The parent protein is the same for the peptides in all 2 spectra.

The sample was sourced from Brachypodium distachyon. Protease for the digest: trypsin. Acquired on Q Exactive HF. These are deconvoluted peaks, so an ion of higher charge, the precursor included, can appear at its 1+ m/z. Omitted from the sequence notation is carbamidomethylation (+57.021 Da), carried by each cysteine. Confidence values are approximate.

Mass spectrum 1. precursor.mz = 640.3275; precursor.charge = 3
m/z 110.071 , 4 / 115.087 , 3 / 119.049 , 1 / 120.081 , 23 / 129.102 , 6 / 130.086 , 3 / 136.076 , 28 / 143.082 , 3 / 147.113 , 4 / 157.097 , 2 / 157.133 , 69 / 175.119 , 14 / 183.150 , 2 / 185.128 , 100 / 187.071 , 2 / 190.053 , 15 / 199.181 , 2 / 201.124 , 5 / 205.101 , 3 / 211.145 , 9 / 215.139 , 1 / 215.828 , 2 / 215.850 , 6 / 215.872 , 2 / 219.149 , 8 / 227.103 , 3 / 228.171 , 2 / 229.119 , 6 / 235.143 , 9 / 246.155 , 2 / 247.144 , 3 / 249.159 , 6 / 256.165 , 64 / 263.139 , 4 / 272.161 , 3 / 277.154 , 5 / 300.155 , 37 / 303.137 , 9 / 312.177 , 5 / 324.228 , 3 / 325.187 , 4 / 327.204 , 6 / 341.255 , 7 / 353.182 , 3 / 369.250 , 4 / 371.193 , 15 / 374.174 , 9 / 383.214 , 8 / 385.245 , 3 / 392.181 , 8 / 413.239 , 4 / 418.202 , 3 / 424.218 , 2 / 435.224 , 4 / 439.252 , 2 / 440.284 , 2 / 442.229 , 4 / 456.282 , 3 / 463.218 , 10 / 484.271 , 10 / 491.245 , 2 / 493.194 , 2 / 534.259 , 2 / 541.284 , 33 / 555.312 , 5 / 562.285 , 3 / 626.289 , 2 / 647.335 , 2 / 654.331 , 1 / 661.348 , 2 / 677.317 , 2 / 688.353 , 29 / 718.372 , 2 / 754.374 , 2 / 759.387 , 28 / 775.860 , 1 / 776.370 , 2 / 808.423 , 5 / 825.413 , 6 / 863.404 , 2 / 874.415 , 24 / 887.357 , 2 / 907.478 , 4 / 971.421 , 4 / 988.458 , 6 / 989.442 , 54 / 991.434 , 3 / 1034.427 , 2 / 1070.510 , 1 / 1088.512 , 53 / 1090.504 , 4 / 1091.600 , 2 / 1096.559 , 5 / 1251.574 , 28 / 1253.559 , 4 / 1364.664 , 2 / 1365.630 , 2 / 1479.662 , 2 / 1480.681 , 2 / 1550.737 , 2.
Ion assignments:
mz,ion
175.119,y1 +R
312.177,y2 +H
383.214,y3 +A
541.284,y5 +GT
688.353,y6 +F
759.387,y7 +A
874.415,y8 +D
989.442,y9 +N(+0.98)
1088.512,y10 +V
1251.574,y11 +Y
626.289,y11++
1364.664,y12 +L
1550.737,y14 +AD
775.860,y14++
185.128,b2 +LA
256.165,b3 +A
369.250,b4 +L
440.284,b5 +A
555.312,b6 +D
371.193,y7-H2O++
971.421,y9-H2O
1070.510,y10-H2O
157.133,a2
228.171,a3
341.255,a4
115.087,int. AA-CO
143.082,int. AA
187.071,int. AD
201.124,int. DL-CO
229.119,int. DL
235.143,int. YV-CO
249.159,int. LY-CO
263.139,int. YV
277.154,int. LY
300.155,int. LAD
327.204,int. AALA
392.181,int. DLY
413.239,int. LADL
463.218,int. ADLY
493.194,int. YVN(+0.98)D
110.071,imm H
120.081,imm F
136.076,imm Y
Matches:
1. LAALADLYVN(+0.98)DAFGTAHR, 99%

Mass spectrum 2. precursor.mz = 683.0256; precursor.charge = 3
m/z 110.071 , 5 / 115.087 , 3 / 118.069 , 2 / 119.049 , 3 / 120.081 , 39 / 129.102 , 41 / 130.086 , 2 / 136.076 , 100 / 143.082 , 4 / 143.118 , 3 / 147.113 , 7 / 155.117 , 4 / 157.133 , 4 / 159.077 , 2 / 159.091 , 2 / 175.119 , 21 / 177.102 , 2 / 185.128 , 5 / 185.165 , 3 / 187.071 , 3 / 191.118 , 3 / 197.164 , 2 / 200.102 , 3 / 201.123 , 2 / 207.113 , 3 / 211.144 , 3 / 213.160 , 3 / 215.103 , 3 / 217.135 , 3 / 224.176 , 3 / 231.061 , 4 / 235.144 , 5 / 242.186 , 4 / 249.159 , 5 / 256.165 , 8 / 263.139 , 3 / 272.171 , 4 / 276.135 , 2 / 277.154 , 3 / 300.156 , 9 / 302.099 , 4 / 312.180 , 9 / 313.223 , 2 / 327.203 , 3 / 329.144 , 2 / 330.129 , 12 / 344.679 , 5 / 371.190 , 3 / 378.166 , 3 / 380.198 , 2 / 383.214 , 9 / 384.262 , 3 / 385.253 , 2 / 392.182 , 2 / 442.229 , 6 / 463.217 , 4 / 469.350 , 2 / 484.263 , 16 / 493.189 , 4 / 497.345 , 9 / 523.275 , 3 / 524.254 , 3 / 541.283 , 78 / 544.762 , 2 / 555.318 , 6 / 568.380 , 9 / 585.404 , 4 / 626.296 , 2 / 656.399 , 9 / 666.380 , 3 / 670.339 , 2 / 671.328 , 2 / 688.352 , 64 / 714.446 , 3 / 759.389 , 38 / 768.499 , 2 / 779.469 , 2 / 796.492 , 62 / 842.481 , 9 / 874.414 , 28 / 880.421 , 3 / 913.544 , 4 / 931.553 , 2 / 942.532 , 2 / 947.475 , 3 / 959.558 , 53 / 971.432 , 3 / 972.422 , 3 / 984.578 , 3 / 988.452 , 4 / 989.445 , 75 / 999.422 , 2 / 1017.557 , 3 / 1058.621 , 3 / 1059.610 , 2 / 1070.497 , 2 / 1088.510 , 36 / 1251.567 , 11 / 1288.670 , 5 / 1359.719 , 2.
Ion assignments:
mz,ion
175.119,y1 +R
312.180,y2 +H
383.214,y3 +A
484.263,y4 +T
541.283,y5 +G
688.352,y6 +F
344.679,y6++
759.389,y7 +A
380.198,y7++
874.414,y8 +D
989.445,y9 +N(+0.98)
1088.510,y10 +V
544.762,y10++
1251.567,y11 +Y
626.296,y11++
242.186,b2 +KL
313.223,b3 +A
384.262,b4 +A
497.345,b5 +L
568.380,b6 +A
796.492,b8 +DL
959.558,b9 +Y
1058.621,b10 +V
1288.670,b12 +N(+0.98)D
1359.719,b13 +A
523.275,y5-H2O
524.254,y5-NH3
670.339,y6-H2O
671.328,y6-NH3
371.190,y7-H2O++
971.432,y9-H2O
972.422,y9-NH3
1070.497,y10-H2O
224.176,b2-H2O
666.380,b7-NH3
779.469,b8-NH3
942.532,b9-NH3
469.350,a5
768.499,a8
931.553,a9
115.087,int. AA-CO
143.082,int. AA
157.133,int. LA-CO
159.077,int. GT
185.128,int. LA
187.071,int. AD
215.103,int. VN(+0.98)
231.061,int. N(+0.98)D
235.144,int. YV-CO
249.159,int. LY-CO
256.165,int. LAA
263.139,int. YV
276.135,int. AFG
277.154,int. LY
300.156,int. LAD
302.099,int. N(+0.98)DA
327.203,int. AALA
330.129,int. VN(+0.98)D
378.166,int. YVN(+0.98)
392.182,int. DLY
463.217,int. ADLY
493.189,int. YVN(+0.98)D
110.071,imm H
120.081,imm F
136.076,imm Y
Matches:
1. KLAALADLYVN(+0.98)DAFGTAHR, 99%

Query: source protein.
Phosphoglycerate kinase (LOC100831948, I1HI25).

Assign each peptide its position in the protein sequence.
KLAALADLYVNDAFGTAHR (210-228), LAALADLYVNDAFGTAHR (211-228).

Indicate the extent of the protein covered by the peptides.
Of the 485 residues in the protein, the peptides cover 19, or 4%.